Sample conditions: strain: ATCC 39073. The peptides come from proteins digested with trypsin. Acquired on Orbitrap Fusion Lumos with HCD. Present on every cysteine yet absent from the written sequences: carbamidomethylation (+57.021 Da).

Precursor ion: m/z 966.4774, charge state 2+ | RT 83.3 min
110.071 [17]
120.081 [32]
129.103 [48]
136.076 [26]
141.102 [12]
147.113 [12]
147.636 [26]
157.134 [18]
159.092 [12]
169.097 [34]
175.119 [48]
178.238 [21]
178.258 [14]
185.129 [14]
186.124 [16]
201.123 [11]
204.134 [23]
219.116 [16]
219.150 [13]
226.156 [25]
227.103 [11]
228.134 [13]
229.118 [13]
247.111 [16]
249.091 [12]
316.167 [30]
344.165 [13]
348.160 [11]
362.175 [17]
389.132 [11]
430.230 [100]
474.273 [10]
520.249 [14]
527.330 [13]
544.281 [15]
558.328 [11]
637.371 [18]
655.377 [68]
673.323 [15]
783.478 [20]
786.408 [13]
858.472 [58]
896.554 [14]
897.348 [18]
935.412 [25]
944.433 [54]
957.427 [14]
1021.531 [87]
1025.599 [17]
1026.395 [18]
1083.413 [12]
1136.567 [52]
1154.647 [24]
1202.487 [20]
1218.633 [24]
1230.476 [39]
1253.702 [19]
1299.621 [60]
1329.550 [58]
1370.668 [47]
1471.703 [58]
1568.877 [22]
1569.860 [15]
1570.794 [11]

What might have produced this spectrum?
ITM[+15.9949]VTAYDYPSSLLADR (0.99)

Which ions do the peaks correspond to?
Imm-Y = 136.076; y1 = 175.119; b3-H2O = 344.165; int TM[+15.9949]V = 348.160; b3 = 362.175; y4 = 474.273; b5-H2O = 544.281; y8 = 858.472; y9 = 1021.531; y10 = 1136.567; y11 = 1299.621; y12 = 1370.668; y13 = 1471.703; y14 = 1570.794

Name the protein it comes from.
3-methyl-2-oxobutanoate hydroxymethyltransferase (panB, Q2RM79), residues 22 to 38 (shared; other genes: 1).